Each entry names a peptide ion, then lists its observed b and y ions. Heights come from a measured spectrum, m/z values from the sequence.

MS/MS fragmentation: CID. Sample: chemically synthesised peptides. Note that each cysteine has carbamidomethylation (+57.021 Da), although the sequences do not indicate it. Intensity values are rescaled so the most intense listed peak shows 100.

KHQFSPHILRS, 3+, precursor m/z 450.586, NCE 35
-----
266.161		7.6 b(2)
313.193		5.7 y(5) 2+
361.719		9.4 y(6) 2+
363.190		3.8 b(6) 2+
375.235		13.2 y(3)
394.220		1.9 b(3)
405.235		3.8 y(7) 2+
431.720		24.5 b(7) 2+
478.769		7.6 y(8) 2+
488.319		26.4 y(4)
542.799		18.9 y(9) 2+
544.804		1.9 b(9) 2+
611.328		100.0 y(10) 2+
622.854		7.6 b(10) 2+
625.378		5.7 y(5)
722.431		5.7 y(6)
809.463		1.9 y(7)
956.531		7.6 y(8)
-----

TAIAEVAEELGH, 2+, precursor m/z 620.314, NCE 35
-----
213.098		11.0 y(2)
286.176		18.0 b(3)
326.182		10.0 y(3)
357.213		15.0 b(4)
442.211		2.0 y(8) 2+
455.225		25.0 y(4)
477.730		2.0 y(9) 2+
486.256		22.0 b(5)
534.272		46.0 y(10) 2+
569.791		2.0 y(11) 2+
584.267		60.0 y(5)
585.324		62.0 b(6)
655.305		100.0 y(6)
656.361		54.0 b(7)
754.373		58.0 y(7)
785.404		17.0 b(8)
883.416		57.0 y(8)
914.447		15.0 b(9)
954.453		90.0 y(9)
1027.531		20.0 b(10)
1067.537		30.0 y(10)
1084.552		5.0 b(11)
-----

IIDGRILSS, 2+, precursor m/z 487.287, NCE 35
-----
193.082		10.1 y(2)
227.175		29.0 b(2)
306.166		1.4 y(3)
342.202		5.8 b(3)
374.203		2.9 y(7) 2+
391.250		4.3 b(7) 2+
399.224		2.9 b(4)
419.250		1.4 y(4)
430.745		7.2 y(8) 2+
434.766		18.8 b(8) 2+
555.325		4.3 b(5)
632.373		10.1 y(6)
668.409		5.8 b(6)
747.400		100.0 y(7)
781.493		30.4 b(7)
860.484		5.8 y(8)
868.525		4.3 b(8)
-----

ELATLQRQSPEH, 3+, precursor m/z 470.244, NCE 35
-----
377.186		35.3 y(6) 2+
382.172		17.7 y(3)
406.735		5.9 b(7) 2+
441.215		97.1 y(7) 2+
497.757		100.0 y(8) 2+
548.281		55.9 y(9) 2+
583.799		35.3 y(10) 2+
597.263		8.8 y(5)
-----

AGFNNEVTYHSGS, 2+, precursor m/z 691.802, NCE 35
-----
276.134		2.0 b(3)
387.162		18.0 y(4)
390.177		4.0 b(4)
497.217		1.0 y(9) 2+
504.220		5.0 b(5)
550.226		23.0 y(5)
554.239		3.0 y(10) 2+
567.254		5.0 b(10) 2+
610.770		7.0 b(11) 2+
627.773		11.0 y(11) 2+
633.263		20.0 b(6)
639.281		8.0 b(12) 2+
651.273		100.0 y(6)
656.284		4.0 y(12) 2+
732.331		24.0 b(7)
750.342		49.0 y(7)
833.379		6.0 b(8)
879.384		20.0 y(8)
993.427		16.0 y(9)
996.442		6.0 b(9)
1107.470		13.0 y(10)
1133.501		8.0 b(10)
-----

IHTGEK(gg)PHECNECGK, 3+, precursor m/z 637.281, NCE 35
-----
251.150		53.0 b(2)
352.198		6.0 b(3)
364.165		7.0 y(3)
517.195		2.0 y(8) 2+
538.262		3.0 b(5)
565.721		8.0 y(9) 2+
572.281		2.0 b(9) 2+
607.250		2.0 y(5)
686.790		26.0 y(10) 2+
751.312		4.0 y(11) 2+
767.281		6.0 y(6)
773.839		5.0 b(12) 2+
780.400		69.0 b(6)
830.346		100.0 y(13) 2+
882.365		6.0 b(14) 2+
896.324		5.0 y(7)
898.876		3.0 y(14) 2+
1033.383		1.0 y(8)
1130.435		6.0 y(9)
-----

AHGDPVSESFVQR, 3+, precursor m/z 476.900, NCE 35
-----
275.161		55.6 y(4) 2+
289.140		22.2 b(6) 2+
303.178		22.2 y(2)
318.677		22.2 y(5) 2+
332.656		22.2 b(7) 2+
383.198		22.2 y(6) 2+
397.177		44.4 b(8) 2+
402.246		88.9 y(3)
426.714		100.0 y(7) 2+
440.693		88.9 b(9) 2+
514.228		55.6 b(10) 2+
549.314		33.3 y(4)
563.762		44.4 b(11) 2+
577.273		66.7 b(6)
627.791		44.4 b(12) 2+
636.346		33.3 y(5)
793.348		11.1 b(8)
852.421		22.2 y(7)
-----

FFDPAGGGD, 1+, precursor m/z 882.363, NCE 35
-----
305.109		3.0 y(4)
376.146		2.0 y(5)
410.171		3.0 b(3)
473.199		100.0 y(6)
507.224		2.0 b(4)
578.261		18.0 b(5)
588.226		42.0 y(7)
635.282		24.0 b(6)
692.304		42.0 b(7)
735.294		1.0 y(8)
749.325		44.0 b(8)
-----

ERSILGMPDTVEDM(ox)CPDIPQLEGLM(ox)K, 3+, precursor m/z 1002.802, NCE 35
-----
373.183		3.0 b(3)
407.232		2.0 y(3)
464.254		7.0 y(4)
466.250		10.0 y(8) 2+
486.267		4.0 b(4)
522.792		2.0 y(9) 2+
580.305		1.0 y(10) 2+
593.296		5.0 y(5)
599.351		6.0 b(5)
600.308		5.0 b(11) 2+
628.831		13.0 y(11) 2+
656.373		4.0 b(6)
664.829		2.0 b(12) 2+
706.380		5.0 y(6)
708.847		10.0 y(12) 2+
722.343		2.0 b(13) 2+
782.364		6.0 y(13) 2+
787.413		31.0 b(7)
795.861		6.0 b(14) 2+
834.439		5.0 y(7)
839.878		5.0 y(14) 2+
875.876		11.0 b(15) 2+
884.466		2.0 b(8)
904.399		9.0 y(15) 2+
924.402		3.0 b(16) 2+
931.492		100.0 y(8)
981.916		35.0 b(17) 2+
1038.458		35.0 b(18) 2+
1044.576		7.0 y(9)
1100.541		3.0 b(10)
1110.497		40.0 y(19) 2+
1151.013		3.0 b(20) 2+
1159.603		6.0 y(10)
1176.017		6.0 y(20) 2+
1199.609		9.0 b(11)
1204.528		10.0 y(21) 2+
1207.555		10.0 b(21) 2+
1256.656		36.0 y(11)
1261.070		4.0 y(22) 2+
1272.077		15.0 b(22) 2+
1300.588		4.0 b(23) 2+
1317.612		2.0 y(23) 2+
1328.651		7.0 b(12)
1357.130		2.0 b(24) 2+
1361.128		2.0 y(24) 2+
1416.686		5.0 y(12)
1430.647		5.0 b(25) 2+
1439.179		2.0 y(25) 2+
1443.678		4.0 b(13)
1563.722		1.0 y(13)
1590.714		4.0 b(14)
1750.745		4.0 b(15)
-----

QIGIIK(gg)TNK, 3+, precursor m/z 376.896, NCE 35
-----
147.113		4.0 y(1)
242.150		7.0 b(2)
261.156		13.0 y(2)
299.171		2.0 b(3)
302.674		70.0 y(4) 2+
359.216		100.0 y(5) 2+
362.203		60.0 y(3)
384.242		3.0 b(6) 2+
412.255		16.0 b(4)
415.758		3.0 y(6) 2+
434.766		4.0 b(7) 2+
444.269		25.0 y(7) 2+
491.788		3.0 b(8) 2+
500.811		5.0 y(8) 2+
525.340		43.0 b(5)
604.341		21.0 y(4)
717.425		8.0 y(5)
-----

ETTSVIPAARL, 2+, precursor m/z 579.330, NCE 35
-----
231.098		1.0 b(2)
288.203		6.0 y(2)
332.145		1.0 b(3)
359.240		2.0 y(3)
419.177		2.0 b(4)
430.277		2.0 y(4)
464.285		6.0 y(9) 2+
513.783		15.0 b(10) 2+
514.809		7.0 y(10) 2+
518.246		15.0 b(5)
527.330		100.0 y(5)
631.330		17.0 b(6)
640.414		54.0 y(6)
739.482		7.0 y(7)
826.515		5.0 y(8)
870.457		2.0 b(9)
927.562		5.0 y(9)
-----